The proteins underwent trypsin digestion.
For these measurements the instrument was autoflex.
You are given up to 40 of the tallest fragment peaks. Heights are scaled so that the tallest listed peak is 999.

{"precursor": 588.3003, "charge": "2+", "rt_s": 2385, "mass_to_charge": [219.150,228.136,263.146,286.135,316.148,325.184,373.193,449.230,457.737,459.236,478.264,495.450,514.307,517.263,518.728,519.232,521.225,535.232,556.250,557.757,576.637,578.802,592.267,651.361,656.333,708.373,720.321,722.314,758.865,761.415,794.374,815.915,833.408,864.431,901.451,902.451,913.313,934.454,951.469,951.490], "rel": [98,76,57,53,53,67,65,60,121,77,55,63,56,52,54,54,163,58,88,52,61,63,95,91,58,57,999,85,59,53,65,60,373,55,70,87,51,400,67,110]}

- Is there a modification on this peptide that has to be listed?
  Yes, report carbamidomethylation on C8.

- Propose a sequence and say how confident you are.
  AAVTIQAC(+57.02)WR
Confidence: 0.99

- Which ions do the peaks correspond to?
  325.184	b4-H2O
517.263	y8^2
521.225	y3
592.267	y4
720.321	y5
833.408	y6
934.454	y7

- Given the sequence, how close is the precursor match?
  Calc. m/z 588.3031, error -4.8 ppm.

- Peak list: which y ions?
  y3, y4, y5, y6, y7 and y8.

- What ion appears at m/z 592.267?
  Identity of m/z 592.267: y4 - the last 4 residues (ACWR), charge 1+.